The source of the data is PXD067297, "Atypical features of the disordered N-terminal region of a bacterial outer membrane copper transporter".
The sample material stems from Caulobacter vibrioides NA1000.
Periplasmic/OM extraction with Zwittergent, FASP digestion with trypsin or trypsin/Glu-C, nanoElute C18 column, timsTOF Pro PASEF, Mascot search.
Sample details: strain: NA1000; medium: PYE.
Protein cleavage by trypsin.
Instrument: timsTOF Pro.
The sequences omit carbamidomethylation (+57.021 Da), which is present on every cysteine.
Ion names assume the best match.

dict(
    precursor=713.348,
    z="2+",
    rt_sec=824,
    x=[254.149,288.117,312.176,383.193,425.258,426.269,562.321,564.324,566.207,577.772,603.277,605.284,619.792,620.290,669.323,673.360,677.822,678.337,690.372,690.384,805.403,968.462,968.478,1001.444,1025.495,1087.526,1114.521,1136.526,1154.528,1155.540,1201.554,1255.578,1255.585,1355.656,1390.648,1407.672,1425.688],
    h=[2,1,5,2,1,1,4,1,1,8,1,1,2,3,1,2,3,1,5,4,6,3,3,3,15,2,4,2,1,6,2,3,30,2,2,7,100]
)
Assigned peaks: 254.15: b3-H2O | 288.12: internal TEG | 312.18: y2 | 383.19: b4-H2O | 425.26: y3 | 562.32: y4 | 577.77: y9^2 | 603.28: b6-H2O | 619.79: y10-NH3^2 | 669.32: y11-NH3^2 | 673.36: y5-NH3 | 677.82: y11^2 | 690.38: y5 | 805.40: y6 | 968.46: y7 | 1001.44: b9 | 1025.50: y8 | 1114.52: b10 | 1136.53: y9-H2O | 1154.53: y9 | 1255.58: y10 | 1425.69: precursor
Match: AVTEGYDQHLHR 99%
Chemical formula: C61H92N20O20 | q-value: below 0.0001 | Taxon: Caulobacter vibrioides | Neutral mass: 1424.681 Da